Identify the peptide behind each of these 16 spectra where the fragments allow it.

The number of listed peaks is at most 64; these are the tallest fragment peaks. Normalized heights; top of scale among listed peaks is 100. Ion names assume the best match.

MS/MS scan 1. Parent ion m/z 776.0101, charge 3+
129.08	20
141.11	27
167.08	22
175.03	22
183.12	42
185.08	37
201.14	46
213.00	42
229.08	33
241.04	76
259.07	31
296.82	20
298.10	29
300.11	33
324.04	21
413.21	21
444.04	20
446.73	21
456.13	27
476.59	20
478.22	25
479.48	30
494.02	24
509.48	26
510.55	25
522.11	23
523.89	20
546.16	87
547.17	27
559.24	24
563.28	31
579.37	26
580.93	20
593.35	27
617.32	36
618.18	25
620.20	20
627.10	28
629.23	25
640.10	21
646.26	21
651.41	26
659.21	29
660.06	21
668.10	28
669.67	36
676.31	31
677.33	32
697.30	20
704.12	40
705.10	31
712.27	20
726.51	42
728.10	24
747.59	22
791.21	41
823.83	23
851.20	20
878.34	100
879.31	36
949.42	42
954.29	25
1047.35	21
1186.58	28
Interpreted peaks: 878.34 y10, 546.16 y6, 201.14 a2, 949.42 y11, 791.21 y9, 704.12 y8, 617.32 y7, 879.31 y10 iso1, 229.08 b2, 298.10 b3-H2O, 1186.58 y14-H3PO4, 547.17 y6 iso1, 629.23 y15-H3PO4 2+, 175.03 y1, 413.21 b4, 712.27 b7, 851.20 y19 2+ or y20-H3PO4 2+, 523.89 y12 2+
Putative peptide: EVSPDPSTTGAAS[Phospho]PASSSAGGSVAR [70%]; alternatively EVS[Phospho]PDPSTTGAASPASSSAGGSVAR [20%]

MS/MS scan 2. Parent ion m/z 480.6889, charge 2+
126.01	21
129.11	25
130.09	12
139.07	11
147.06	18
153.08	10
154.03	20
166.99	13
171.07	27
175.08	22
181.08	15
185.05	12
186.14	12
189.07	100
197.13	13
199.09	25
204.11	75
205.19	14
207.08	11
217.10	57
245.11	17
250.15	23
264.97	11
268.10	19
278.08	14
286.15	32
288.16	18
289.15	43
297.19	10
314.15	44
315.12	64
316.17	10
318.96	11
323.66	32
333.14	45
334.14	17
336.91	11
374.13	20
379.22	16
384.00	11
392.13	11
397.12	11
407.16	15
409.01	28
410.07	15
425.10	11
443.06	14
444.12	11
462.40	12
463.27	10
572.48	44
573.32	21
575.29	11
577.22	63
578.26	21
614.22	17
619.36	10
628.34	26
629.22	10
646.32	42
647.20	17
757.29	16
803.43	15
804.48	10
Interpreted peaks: 189.07 a2, 204.11 y2, 315.12 y3-H2O, 577.22 y5, 217.10 b2, 333.14 y3, 289.15 y5 2+, 646.32 y6-H3PO4, 323.66 y6-H3PO4 2+, 286.15 b3-H3PO4, 129.11 y1-H2O, 199.09 b2-H2O, 578.26 y5 iso1, 147.06 y1, 647.20 y6-H3PO4 iso1, 757.29 b6, 186.14 y2-H2O, 384.00 b3
Putative peptide: SES[Phospho]PFEGK [98%]

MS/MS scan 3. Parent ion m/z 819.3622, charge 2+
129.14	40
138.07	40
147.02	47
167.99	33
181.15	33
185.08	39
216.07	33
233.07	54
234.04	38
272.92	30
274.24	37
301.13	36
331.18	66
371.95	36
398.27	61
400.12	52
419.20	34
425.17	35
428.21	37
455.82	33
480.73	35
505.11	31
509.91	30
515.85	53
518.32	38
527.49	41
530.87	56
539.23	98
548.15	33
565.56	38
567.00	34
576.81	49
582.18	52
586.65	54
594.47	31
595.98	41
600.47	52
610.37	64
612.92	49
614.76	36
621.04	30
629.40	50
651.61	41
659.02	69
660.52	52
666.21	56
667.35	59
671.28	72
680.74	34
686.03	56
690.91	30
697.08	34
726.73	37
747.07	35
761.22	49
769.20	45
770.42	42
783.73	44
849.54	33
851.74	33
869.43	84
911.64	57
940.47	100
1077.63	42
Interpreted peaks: 940.47 y10-H3PO4, 869.43 y9-H3PO4, 671.28 b6, 331.18 y3, 610.37 y6-H3PO4, 667.35 y7-H3PO4, 400.12 y4-H3PO4, 582.18 b5-H2O, 147.02 y1, 1077.63 y11-H3PO4, 129.14 y1-H2O, 185.08 b2-H2O
Putative peptide: SDPYHATTGPLS[Phospho]PSK [95%]

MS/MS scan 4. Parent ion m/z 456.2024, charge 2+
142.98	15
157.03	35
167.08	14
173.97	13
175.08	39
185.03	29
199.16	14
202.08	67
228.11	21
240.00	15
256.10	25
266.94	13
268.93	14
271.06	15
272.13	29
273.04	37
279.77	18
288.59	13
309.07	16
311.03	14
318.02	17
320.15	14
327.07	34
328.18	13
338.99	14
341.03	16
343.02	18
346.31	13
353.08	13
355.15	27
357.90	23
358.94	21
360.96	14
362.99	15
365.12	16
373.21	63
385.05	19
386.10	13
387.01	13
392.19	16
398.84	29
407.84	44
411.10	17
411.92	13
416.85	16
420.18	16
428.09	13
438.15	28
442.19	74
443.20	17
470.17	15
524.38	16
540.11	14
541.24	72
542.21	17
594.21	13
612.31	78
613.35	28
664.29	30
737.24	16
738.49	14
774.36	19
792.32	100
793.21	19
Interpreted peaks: 612.31 y6-H3PO4, 442.19 y4-H3PO4, 541.24 y5-H3PO4, 202.08 b2, 373.21 y3, 175.08 y1, 273.04 b3, 157.03 y1-H2O, 185.03 b2-NH3, 613.35 y6-H3PO4 iso1, 355.15 b4-NH3 or y3-H2O, 256.10 b3-NH3, 443.20 y4-H3PO4 iso1, 542.21 y5-H3PO4 iso1, 737.24 b7, 540.11 y4, 173.97 a2
Putative peptide: SNAVS[Phospho]PTR [90%]

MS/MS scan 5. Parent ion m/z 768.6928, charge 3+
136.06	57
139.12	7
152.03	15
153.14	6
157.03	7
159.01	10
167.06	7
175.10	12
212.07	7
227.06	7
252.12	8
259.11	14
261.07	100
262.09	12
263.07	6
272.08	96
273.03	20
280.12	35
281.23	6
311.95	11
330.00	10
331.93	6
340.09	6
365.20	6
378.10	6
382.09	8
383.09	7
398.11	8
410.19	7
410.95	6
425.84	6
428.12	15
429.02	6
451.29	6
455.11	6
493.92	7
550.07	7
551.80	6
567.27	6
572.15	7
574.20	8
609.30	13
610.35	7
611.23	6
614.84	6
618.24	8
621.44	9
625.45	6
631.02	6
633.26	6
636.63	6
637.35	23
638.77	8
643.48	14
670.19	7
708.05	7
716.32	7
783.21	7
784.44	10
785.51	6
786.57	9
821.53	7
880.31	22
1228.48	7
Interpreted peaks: none
Putative peptide: no confident match

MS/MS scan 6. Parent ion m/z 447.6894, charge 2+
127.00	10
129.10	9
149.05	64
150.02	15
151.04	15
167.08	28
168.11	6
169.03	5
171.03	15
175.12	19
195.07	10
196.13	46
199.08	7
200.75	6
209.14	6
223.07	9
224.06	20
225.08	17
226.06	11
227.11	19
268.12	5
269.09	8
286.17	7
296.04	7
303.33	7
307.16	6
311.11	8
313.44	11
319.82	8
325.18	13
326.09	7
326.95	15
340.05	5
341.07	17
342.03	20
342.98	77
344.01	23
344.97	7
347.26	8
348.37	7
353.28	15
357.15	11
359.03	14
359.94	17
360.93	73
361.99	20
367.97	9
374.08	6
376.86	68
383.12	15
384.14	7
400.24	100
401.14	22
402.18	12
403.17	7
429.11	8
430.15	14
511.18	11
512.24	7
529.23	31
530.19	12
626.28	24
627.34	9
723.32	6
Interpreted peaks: 400.24 y3, 529.23 y4, 626.28 y5, 401.14 y3 iso1, 175.12 y1, 383.12 y3-NH3, 171.03 b2-H3PO4, 530.19 y4 iso1, 627.34 y5 iso1, 269.09 b2, 286.17 y2-NH3, 303.33 y2, 268.12 b3-H3PO4
Putative peptide: TS[Phospho]PEPQR [80%]; alternatively T[Phospho]SPEPQR [15%]

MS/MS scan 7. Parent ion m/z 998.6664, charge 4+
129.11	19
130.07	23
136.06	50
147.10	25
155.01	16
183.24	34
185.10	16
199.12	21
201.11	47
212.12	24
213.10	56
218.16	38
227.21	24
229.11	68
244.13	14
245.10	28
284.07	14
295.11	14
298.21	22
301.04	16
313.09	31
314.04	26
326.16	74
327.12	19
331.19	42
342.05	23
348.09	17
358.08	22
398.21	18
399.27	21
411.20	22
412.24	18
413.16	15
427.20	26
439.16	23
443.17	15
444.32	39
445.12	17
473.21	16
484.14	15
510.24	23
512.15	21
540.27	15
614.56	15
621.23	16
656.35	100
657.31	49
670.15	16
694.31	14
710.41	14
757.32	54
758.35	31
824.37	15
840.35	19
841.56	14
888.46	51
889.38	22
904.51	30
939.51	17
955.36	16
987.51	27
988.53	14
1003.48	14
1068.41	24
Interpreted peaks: none
Putative peptide: no reliable match

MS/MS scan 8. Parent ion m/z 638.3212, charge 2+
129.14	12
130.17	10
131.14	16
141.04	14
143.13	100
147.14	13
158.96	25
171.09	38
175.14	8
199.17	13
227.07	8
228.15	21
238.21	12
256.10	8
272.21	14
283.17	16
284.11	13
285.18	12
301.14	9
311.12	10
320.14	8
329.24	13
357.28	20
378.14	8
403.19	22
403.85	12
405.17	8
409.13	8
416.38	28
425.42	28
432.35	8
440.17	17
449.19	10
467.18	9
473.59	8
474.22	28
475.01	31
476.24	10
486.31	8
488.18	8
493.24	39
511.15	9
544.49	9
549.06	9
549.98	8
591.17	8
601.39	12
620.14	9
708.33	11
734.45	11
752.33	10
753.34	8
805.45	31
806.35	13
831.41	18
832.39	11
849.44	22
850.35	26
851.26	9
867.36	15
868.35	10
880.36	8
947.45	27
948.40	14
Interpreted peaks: 143.13 a2, 171.09 b2, 474.22 y8 2+, 947.45 y8, 850.35 y7, 849.44 y8-H3PO4, 228.15 b3, 357.28 y3, 948.40 y8 iso1, 329.24 b4, 147.14 y1, 129.14 y1-H2O, 311.12 b4-H2O, 301.14 a4, 851.26 y7 iso1, 753.34 y6, 409.13 b5-NH3
Putative peptide: GIGTPPNTT[Phospho]PIK [95%]; alternatively GIGTPPNT[Phospho]TPIK [5%]

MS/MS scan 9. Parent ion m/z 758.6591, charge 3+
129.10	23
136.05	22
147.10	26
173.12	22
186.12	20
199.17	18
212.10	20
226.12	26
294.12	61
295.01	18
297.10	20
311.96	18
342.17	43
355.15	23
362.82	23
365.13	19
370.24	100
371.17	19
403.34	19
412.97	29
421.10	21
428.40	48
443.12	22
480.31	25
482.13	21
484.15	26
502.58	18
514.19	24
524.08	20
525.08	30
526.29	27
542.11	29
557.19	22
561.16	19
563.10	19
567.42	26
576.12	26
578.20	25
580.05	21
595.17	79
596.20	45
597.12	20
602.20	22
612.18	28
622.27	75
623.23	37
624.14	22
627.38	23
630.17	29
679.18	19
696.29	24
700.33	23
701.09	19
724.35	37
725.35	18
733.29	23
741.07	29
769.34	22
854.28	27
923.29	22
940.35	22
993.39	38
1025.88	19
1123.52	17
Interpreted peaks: none
Putative peptide: no reliable match

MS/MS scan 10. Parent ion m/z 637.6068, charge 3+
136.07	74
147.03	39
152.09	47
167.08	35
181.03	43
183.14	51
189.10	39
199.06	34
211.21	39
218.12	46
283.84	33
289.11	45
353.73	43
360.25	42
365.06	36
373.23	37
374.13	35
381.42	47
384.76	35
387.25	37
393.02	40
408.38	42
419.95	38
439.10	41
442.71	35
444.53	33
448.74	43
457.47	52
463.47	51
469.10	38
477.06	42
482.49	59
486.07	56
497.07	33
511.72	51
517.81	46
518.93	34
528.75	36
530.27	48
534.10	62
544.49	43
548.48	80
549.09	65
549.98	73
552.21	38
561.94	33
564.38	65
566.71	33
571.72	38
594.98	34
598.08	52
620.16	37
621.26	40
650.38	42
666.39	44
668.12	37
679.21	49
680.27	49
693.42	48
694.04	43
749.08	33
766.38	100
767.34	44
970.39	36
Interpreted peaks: 766.38 y8, 136.07 Y immonium, 564.38 y6, 534.10 y11 2+, 486.07 y10 2+, 457.47 y9 2+, 679.21 y7, 218.12 y2, 289.11 y3, 767.34 y8 iso1, 477.06 y5, 189.10 a2, 147.03 y1, 970.39 y10
Putative peptide: ESSPLYS[Phospho]PGFSDSTSAAK [65%]; alternatively ESS[Phospho]PLYSPGFSDSTSAAK [20%]; alternatively ES[Phospho]SPLYSPGFSDSTSAAK [10%]

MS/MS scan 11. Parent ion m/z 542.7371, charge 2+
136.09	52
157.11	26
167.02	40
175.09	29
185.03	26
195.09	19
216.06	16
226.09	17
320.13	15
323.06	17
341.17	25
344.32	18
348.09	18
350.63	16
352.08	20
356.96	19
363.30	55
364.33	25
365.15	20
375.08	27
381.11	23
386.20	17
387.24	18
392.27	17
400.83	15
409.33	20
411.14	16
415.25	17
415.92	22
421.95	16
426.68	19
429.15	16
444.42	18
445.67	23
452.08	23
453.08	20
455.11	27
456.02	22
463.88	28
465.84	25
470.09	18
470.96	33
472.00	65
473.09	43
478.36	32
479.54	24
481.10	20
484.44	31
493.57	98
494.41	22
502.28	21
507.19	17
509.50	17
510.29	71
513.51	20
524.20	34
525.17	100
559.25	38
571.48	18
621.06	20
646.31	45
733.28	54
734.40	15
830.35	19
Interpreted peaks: 493.57 p-H3PO4 2+, 733.28 y7, 646.31 y6, 559.25 y5, 175.09 y1, 375.08 y3, 157.11 y1-H2O or b2-H3PO4, 352.08 b3, 830.35 y8, 411.14 a4, 734.40 y7 iso1
Putative peptide: SS[Phospho]PSSSPSLR [70%]; alternatively S[Phospho]SPSSSPSLR [25%]

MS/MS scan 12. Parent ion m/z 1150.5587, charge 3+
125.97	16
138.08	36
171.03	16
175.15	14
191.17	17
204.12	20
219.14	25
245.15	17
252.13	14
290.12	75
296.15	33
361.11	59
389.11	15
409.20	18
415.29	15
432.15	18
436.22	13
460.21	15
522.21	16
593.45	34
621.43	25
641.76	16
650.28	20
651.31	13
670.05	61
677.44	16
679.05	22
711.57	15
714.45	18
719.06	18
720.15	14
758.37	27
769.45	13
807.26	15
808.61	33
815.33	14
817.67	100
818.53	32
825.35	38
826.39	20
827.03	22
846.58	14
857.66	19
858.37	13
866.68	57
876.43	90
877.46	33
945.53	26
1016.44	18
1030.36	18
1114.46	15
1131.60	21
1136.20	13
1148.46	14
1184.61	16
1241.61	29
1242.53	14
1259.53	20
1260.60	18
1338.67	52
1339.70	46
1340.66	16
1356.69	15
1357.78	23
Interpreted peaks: 817.67 y16-H3PO4 2+ or y15 2+, 876.43 y7, 290.12 b3, 670.05 y13-H3PO4 2+ or y12 2+, 361.11 b4, 866.68 y16 2+, 1338.67 y13-H3PO4, 593.45 y10 2+, 877.46 y7 iso1, 1241.61 y12-H3PO4, 945.53 y8-H3PO4, 219.14 b2, 621.43 y12-H3PO4 2+, 650.28 y5, 719.06 y13 2+, 1016.44 y9-H3PO4 or y19 2+, 409.20 y3, 191.17 a2, 1184.61 y11-H3PO4, 522.21 y4, 641.76 y11 2+, 460.21 b5, 1114.46 y9, 1242.53 y12-H3PO4 iso1, 175.15 y1, 858.37 y7-H2O
Putative peptide: AFAAVPTVHPPENSATQPPTPGPAAS[Phospho]PEQLSFR [99%]

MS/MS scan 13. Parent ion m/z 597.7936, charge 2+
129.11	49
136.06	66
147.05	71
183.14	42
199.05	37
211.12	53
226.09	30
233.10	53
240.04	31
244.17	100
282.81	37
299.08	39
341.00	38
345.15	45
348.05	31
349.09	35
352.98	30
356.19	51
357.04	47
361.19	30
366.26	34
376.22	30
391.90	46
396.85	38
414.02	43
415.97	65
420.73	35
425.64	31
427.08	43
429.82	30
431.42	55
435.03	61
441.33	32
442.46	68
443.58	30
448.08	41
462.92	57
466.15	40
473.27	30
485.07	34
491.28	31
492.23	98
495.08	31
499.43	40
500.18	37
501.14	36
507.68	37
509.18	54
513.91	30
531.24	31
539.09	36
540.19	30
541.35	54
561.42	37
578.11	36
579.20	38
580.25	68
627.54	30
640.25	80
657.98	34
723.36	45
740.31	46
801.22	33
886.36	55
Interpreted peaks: 244.17 y2, 640.25 y6, 147.05 y1, 136.06 Y immonium, 541.35 y9 2+, 211.12 b2, 356.19 b3-H2O, 740.31 b7-H3PO4, 723.36 y7-H3PO4, 183.14 a2, 226.09 y2-H2O
Putative peptide: IPYT[Phospho]PGEIPK [99%]

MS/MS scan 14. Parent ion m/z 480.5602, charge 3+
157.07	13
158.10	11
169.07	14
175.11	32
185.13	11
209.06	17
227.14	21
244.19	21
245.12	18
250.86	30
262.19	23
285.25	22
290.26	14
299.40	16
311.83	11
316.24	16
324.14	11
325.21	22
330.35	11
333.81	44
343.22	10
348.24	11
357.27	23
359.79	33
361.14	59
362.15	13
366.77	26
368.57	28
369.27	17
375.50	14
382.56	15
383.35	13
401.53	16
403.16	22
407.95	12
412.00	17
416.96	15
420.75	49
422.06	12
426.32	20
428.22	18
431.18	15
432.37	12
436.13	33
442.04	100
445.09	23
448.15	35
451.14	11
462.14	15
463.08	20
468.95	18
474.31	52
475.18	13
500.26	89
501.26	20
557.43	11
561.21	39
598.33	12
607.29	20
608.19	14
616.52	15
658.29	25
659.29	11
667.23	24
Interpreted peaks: 361.14 y3, 474.31 y4, 561.21 y5, 448.15 p-H3PO4 3+, 175.11 y1, 658.29 y6, 262.19 y2, 362.15 y3 iso1, 475.18 y4 iso1, 659.29 y6 iso1
Putative peptide: QGSGRES[Phospho]PSLVSR [90%]; alternatively QGS[Phospho]GRESPSLVSR [5%]

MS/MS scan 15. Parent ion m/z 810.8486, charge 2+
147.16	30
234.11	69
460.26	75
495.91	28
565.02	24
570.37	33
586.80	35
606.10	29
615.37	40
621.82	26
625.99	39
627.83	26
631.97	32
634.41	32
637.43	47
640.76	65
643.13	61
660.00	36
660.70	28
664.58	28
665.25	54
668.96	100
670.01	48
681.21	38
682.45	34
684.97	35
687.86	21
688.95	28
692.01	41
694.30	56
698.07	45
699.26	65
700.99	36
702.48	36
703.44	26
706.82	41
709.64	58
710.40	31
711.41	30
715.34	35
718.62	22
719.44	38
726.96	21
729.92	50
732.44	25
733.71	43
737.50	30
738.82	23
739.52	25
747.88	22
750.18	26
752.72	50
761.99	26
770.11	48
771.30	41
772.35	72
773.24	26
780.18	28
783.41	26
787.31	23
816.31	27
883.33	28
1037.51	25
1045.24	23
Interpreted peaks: 668.96 y13-H3PO4 2+, 460.26 y4, 772.35 y8, 234.11 y2, 715.34 y7, 634.41 y12 2+, 147.16 y1, 883.33 y9-NH3, 688.95 b14-H3PO4 2+, 761.99 p-H3PO4 2+, 773.24 y8 iso1, 1037.51 y10
Putative peptide: VSS[Phospho]ETHQGPGTPESK [60%]; alternatively VS[Phospho]SETHQGPGTPESK [20%]; alternatively VSSET[Phospho]HQGPGTPESK [15%]

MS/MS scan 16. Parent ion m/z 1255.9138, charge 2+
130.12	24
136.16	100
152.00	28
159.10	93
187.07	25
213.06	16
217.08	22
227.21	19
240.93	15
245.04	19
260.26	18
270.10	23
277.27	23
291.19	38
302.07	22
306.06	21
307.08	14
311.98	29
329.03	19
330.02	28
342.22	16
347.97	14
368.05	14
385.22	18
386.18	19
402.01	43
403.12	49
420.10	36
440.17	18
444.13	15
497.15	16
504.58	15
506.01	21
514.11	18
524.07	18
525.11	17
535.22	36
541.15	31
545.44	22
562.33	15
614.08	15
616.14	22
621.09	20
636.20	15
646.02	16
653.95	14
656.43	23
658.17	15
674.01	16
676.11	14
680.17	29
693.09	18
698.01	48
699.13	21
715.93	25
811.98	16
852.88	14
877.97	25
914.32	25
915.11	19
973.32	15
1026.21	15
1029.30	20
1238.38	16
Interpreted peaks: none
Putative peptide: unidentified

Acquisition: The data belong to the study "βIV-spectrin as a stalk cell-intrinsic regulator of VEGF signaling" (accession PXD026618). The sample was taken from Mus musculus. The instrument in this experiment was Orbitrap Fusion Lumos. Fragment m/z values are accurate only to about 0.5.